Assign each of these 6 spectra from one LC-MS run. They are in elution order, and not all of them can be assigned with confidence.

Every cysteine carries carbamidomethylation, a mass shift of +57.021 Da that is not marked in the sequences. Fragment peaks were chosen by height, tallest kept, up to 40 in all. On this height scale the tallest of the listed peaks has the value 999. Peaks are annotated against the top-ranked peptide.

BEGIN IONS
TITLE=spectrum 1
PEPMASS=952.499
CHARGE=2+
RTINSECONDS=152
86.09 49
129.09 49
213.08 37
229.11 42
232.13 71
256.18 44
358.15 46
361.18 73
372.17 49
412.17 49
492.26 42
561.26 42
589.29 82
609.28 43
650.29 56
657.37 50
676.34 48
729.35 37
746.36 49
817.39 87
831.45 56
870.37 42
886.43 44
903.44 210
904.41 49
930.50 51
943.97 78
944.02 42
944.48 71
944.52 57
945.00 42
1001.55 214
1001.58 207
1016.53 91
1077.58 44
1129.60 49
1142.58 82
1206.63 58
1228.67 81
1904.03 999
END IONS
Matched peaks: 903.44 [b8], 1001.58 [y9], 1016.53 [b9], 589.29 [y5], 1228.67 [b11], 361.18 [y3], 657.37 [b6], 86.09 [imm L/I], 1129.60 [b10], 676.34 [y6], 256.18 [b2]
Candidate sequences: {"RVNSSLMDLLVSVEEGR": "secure"}
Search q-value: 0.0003

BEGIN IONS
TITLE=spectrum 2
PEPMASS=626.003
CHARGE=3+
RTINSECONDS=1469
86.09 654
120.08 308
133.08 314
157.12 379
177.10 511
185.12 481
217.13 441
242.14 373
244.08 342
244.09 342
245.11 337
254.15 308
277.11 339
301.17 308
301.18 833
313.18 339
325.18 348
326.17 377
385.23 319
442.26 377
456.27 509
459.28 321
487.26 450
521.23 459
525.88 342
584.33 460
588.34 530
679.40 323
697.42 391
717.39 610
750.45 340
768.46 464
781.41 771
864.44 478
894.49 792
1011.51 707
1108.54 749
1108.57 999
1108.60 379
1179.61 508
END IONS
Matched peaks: 1108.57 [y9], 894.49 [y16-NH3²⁺], 1011.51 [y8], 717.39 [y6], 588.34 [y5], 456.27 [b5], 1179.61 [y10], 864.44 [y7], 768.46 [b8], 697.42 [b7], 750.45 [b8-H2O]
Candidate sequences: {"ALASLLQAPFFEEALQK": "favoured", "ALASLIQAPFFEEALQK": "outside chance"}
These differ only by I and L, which have the same mass.

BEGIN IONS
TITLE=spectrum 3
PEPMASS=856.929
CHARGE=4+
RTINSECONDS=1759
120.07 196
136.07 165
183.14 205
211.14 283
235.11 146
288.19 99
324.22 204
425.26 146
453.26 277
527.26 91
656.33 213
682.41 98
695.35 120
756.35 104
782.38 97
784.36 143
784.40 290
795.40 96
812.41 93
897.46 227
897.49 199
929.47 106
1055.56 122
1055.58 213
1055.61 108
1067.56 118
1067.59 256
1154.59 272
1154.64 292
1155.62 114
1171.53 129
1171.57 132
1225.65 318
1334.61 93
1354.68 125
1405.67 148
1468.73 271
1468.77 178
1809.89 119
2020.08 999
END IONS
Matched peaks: 2020.08 [y18], 1225.65 [y11], 784.40 [y6], 1154.59 [y10], 1468.73 [y13], 897.46 [y7], 656.33 [y5], 1405.67 [b12], 235.11 [int SF], 425.26 [y3], 1171.57 [b10], 1354.68 [y12], 695.35 [b6], 1067.56 [y9], 929.47 [b16²⁺], 782.38 [b7], 1334.61 [b11], 527.26 [int HFLE]
Candidate sequences: {"APHFLESFQNYAPLLEVNEASGLLQCAHLR": "secure"}
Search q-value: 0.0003

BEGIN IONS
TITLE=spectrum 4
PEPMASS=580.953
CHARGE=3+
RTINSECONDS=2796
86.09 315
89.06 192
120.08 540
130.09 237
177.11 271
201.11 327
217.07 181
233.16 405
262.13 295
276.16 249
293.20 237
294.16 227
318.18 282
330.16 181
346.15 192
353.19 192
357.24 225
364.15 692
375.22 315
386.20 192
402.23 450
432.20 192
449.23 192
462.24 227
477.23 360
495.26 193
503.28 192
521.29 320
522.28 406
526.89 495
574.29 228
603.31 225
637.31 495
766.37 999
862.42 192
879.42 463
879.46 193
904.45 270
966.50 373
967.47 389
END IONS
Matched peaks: 766.37 [y6], 364.15 [b3], 637.31 [y5], 522.28 [y4], 966.50 [y8], 477.23 [b4], 375.22 [y3], 262.13 [y2], 130.09 [y1-NH3], 386.20 [int LGQS], 862.42 [b8]
Candidate sequences: {"TDFILGQSLEDFLDK": "secure"}
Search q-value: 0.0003

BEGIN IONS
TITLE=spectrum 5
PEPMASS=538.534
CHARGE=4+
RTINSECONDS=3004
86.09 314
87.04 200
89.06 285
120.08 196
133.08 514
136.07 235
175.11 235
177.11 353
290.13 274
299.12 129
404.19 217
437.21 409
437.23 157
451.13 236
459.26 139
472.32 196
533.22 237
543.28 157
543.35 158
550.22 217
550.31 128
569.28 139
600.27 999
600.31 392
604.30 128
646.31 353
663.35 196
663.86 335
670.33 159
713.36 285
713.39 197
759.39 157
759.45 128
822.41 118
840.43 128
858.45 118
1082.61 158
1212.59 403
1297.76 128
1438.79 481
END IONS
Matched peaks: 600.27 [y4], 1438.79 [b13], 437.21 [y3], 1212.59 [b11], 86.09 [imm L/I], 713.36 [y5], 713.39 [b7], 120.08 [imm F], 663.35 [b12²⁺], 543.28 [b5]
Candidate sequences: {"DKLGEIGDIRDILIYFDR": "probable"}
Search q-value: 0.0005

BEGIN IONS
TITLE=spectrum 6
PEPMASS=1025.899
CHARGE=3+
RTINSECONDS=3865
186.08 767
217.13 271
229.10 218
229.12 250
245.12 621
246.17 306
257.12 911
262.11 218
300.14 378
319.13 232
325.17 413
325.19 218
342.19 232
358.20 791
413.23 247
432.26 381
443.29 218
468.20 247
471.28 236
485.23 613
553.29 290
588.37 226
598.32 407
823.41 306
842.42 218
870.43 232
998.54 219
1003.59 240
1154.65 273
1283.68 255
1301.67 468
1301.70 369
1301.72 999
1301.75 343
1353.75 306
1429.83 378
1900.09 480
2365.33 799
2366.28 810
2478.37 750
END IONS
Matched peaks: 2365.33 [y23], 2478.37 [y24], 485.23 [b5], 1900.09 [y19], 598.32 [b6], 1301.70 [y14], 1353.75 [y26²⁺], 1154.65 [y22²⁺], 1283.68 [y14-H2O], 1003.59 [y11], 588.37 [y6]
Candidate sequences: {"ANALDLIGFNFPFIIKPNSAGSSLGVSVVK": "probable"}
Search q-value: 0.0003

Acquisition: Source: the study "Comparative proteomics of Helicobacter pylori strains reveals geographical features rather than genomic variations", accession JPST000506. Conditions of this sample: organism: Helicobacter pylori. The sample was digested using trypsin.